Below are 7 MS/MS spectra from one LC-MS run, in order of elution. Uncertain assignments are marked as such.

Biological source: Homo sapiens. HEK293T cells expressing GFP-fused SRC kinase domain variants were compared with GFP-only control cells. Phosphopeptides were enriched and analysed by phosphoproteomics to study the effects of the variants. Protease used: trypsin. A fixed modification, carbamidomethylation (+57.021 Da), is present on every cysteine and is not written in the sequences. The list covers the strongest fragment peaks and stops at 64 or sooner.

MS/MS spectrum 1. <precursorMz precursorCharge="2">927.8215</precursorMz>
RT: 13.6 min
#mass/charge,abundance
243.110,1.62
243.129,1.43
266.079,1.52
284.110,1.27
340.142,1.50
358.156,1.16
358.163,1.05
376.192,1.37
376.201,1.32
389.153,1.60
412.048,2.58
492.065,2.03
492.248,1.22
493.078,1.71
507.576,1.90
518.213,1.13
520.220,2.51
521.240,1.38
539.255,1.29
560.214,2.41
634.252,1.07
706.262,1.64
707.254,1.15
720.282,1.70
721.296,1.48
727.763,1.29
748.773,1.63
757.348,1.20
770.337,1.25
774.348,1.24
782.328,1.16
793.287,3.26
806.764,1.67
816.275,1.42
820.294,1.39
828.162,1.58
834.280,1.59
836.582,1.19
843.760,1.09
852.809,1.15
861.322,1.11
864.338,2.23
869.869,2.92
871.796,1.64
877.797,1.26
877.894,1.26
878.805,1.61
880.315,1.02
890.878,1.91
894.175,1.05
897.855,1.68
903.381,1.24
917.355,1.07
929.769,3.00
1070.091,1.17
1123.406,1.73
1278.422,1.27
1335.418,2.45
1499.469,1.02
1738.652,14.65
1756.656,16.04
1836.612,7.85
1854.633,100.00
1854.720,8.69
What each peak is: 243.11: b2; 376.19: y4; 520.22: b5; 521.24: y5-H2O; 539.26: y5; 560.21: b6-NH3; 634.25: b7; 706.26: y6; 721.30: b8; 782.33: y8-H3PO4; 793.29: y7; 806.76: y16^2+; 880.32: y8; 1123.41: y11-H3PO4; 1278.42: y12; 1335.42: y13; 1854.63: p
Interpretation: NQGGYGGSS(ph)SSSS(ph)YGSGR [20%]; or NQGGYGGSSS(ph)SSS(ph)YGSGR [20%]; or NQGGYGGS(ph)SSSSS(ph)YGSGR [20%]; or NQGGYGGSS(ph)SSS(ph)SYGSGR [5%]
Positional isomers that this scan does not fully resolve.

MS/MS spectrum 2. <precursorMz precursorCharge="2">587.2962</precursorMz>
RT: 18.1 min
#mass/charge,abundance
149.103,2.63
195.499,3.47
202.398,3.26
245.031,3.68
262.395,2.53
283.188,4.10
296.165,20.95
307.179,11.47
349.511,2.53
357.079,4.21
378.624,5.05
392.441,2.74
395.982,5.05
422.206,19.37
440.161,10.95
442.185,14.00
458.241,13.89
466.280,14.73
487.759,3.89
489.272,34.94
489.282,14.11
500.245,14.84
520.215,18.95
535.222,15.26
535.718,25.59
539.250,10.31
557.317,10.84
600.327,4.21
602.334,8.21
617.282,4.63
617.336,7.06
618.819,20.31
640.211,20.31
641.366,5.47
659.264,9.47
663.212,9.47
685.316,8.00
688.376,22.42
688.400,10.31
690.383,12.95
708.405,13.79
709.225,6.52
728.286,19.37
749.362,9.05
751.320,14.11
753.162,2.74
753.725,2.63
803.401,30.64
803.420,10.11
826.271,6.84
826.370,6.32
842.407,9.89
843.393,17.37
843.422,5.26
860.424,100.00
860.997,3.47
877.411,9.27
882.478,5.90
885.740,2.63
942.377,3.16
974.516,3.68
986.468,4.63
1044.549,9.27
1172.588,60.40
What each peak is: 296.17: b3-H2O; 422.21: y8-NH3^2+; 489.28: y4; 539.25: b6-H2O; 617.34: y5; 685.32: b7; 688.38: y6; 803.40: y7; 842.41: y8-H2O; 843.39: y8-NH3; 860.42: y8; 1044.55: y10
Interpretation: EALGDAQQSVR [99%]
Intensity explained: 34%
Backbone bonds with an ion: 6 of 10

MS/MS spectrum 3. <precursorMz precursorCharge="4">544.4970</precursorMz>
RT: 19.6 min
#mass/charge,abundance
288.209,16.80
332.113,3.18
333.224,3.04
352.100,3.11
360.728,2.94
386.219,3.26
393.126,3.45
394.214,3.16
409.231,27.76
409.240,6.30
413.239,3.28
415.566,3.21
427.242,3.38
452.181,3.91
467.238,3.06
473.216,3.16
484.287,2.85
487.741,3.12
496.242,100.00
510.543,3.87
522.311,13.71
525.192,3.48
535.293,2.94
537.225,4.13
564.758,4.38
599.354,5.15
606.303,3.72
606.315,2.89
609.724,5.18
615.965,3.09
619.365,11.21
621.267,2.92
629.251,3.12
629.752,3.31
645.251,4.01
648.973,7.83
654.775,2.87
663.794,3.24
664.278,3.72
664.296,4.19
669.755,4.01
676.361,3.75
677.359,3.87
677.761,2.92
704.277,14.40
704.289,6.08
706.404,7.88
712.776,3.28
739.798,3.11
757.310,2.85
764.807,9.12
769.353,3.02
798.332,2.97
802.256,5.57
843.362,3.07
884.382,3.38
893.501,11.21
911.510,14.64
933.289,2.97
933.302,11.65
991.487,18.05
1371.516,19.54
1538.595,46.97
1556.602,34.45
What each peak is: 332.11: b3; 409.23: y3; 522.31: y4; 609.72: b9^2+; 619.37: y5; 648.97: y16^3+; 677.76: b11-H2O^2+; 706.40: y6; 933.30: b7; 1538.60: b13-H2O; 1556.60: b13
Interpretation: DDTSRY(ph)DERPGPSPLPHR [75%]; or DDTS(ph)RYDERPGPSPLPHR [10%]
Positional isomers that this scan does not fully resolve.

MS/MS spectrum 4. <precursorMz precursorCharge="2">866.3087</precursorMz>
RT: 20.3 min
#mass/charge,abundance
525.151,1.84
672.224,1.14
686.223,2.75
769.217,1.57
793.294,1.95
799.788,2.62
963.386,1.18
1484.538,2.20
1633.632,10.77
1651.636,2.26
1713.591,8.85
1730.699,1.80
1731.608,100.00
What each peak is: 525.15: b4; 686.22: b12^2+; 769.22: b6; 793.29: y7; 799.79: b14^2+; 963.39: y9; 1484.54: b13; 1731.61: p
Interpretation: HGSY(ph)EDAVHS(ph)GALND [80%]; or HGS(ph)YEDAVHS(ph)GALND [10%]
Positional isomers that this scan does not fully resolve.

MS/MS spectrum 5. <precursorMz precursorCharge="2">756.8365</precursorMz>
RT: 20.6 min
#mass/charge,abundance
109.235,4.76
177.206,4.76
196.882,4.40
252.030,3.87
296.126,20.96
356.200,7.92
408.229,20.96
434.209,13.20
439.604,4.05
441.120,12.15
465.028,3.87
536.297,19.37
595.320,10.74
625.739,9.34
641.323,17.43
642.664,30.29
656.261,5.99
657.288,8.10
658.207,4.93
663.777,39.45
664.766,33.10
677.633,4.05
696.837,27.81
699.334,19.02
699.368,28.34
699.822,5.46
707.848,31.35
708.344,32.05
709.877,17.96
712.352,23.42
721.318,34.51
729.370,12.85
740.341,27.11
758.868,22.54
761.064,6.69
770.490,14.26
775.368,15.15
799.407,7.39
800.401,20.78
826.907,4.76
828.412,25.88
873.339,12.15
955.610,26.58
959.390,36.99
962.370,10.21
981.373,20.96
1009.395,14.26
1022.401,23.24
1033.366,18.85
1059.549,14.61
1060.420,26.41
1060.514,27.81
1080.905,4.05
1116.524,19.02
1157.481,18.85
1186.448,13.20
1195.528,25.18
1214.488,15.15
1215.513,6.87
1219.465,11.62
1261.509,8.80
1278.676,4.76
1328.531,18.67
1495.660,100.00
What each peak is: 641.32: b7; 656.26: y13-NH3^2+; 664.77: y13^2+; 707.85: p-H3PO4^2+; 708.34: p-H3PO4^2+ iso1; 712.35: b8; 721.32: y14^2+; 799.41: b9; 959.39: y9; 1060.42: y10; 1116.52: y12-H3PO4; 1157.48: y11; 1214.49: y12; 1328.53: y13
Interpretation: AINGPTSASGDDIS(ph)K [70%]; or AINGPTSAS(ph)GDDISK [15%]; or AINGPTS(ph)ASGDDISK [10%]
Positional isomers that this scan does not fully resolve.

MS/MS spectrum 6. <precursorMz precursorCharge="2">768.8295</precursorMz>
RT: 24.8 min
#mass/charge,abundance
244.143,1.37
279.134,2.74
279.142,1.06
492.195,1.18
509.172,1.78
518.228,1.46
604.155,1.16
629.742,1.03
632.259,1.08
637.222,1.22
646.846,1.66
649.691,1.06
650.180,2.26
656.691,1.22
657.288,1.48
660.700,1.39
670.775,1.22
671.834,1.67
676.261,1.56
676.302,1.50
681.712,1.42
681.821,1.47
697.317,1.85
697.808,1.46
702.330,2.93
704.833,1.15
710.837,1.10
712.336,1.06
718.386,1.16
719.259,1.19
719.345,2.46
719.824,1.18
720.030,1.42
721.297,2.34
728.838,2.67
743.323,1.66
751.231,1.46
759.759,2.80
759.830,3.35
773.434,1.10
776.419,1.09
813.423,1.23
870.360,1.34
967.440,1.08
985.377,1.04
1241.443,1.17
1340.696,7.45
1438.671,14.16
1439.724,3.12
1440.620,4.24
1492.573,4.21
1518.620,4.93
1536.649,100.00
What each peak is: none made
Interpretation: none found

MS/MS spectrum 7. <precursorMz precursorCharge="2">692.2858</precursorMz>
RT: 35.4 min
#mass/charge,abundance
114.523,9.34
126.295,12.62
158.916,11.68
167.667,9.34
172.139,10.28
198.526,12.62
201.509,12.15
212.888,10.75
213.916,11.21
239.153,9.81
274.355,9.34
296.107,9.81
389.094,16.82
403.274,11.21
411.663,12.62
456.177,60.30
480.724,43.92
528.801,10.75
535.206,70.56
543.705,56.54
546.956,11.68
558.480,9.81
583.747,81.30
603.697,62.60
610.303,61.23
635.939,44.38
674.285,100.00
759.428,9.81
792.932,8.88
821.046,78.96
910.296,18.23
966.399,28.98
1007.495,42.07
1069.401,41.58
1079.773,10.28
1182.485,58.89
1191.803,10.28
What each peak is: 535.21: y8^2+; 610.30: y5; 1069.40: y8; 1182.49: y9
Interpretation: NSLESY(ph)AFNMK [80%]; or NSLES(ph)YAFNMK [5%]
Positional isomers that this scan does not fully resolve.